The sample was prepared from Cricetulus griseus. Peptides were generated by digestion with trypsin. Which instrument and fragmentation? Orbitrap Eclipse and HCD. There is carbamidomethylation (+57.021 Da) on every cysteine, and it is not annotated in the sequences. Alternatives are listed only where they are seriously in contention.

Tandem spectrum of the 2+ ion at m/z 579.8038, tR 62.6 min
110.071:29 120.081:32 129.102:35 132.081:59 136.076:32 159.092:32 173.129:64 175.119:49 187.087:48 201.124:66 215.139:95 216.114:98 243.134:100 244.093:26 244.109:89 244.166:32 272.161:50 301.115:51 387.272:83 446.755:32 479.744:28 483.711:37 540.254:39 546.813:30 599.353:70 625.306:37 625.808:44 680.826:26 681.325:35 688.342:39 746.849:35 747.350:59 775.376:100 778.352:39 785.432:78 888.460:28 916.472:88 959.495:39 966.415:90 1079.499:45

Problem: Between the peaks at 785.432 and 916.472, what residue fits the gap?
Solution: Observed difference: 131.040. Matching residue: methionine (M). Residue mass: 131.040.

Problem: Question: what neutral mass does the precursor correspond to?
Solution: Mass (neutral) 1157.593 Da, computed as (m/z − 1.00728) × 2.

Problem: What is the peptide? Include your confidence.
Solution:
#1 LEMWLQNPK [0.99]

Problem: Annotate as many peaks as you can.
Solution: y1-18 at 129.102 | imm. W at 159.092 | a2 at 215.139 | b2 at 243.134 | y2 at 244.166 | y5 at 599.353 | y6 at 785.432 | y7 at 916.472